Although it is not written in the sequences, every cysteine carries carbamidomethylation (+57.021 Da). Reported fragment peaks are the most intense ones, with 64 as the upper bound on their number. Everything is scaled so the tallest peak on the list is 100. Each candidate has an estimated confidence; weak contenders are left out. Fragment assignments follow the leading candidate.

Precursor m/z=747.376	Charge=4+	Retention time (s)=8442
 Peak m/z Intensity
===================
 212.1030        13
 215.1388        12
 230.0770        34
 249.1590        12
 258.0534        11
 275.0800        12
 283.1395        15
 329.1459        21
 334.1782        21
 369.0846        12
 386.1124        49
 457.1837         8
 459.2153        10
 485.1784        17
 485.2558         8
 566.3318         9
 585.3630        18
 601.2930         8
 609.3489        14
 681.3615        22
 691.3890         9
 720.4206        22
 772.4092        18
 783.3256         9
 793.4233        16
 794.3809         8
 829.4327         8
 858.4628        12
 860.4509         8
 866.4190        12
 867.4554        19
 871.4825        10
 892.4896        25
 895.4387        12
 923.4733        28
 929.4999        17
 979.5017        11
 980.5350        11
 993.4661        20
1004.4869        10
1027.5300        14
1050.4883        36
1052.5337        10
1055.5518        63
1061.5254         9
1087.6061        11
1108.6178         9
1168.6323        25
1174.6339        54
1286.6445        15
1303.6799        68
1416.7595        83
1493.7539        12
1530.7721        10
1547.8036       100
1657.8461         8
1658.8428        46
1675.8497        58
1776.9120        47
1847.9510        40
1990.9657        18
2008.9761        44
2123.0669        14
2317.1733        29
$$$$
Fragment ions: y8+ (1061.5254), y9+ +L (1174.6339), y12++ +QIQ (772.4092), y13+ +N (1657.8461), y13++ (829.4327), b2+ +ND (230.0770)
What it could be: {"NDAIWTFHSKENQIQLCLDKIQER": 0.60, "other": 0.40}

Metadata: Taxon: Schistosoma mansoni. The sample: material: male head; time: adult, 45 days after mouse infection; sex: male. Proteins were cut into peptides with trypsin.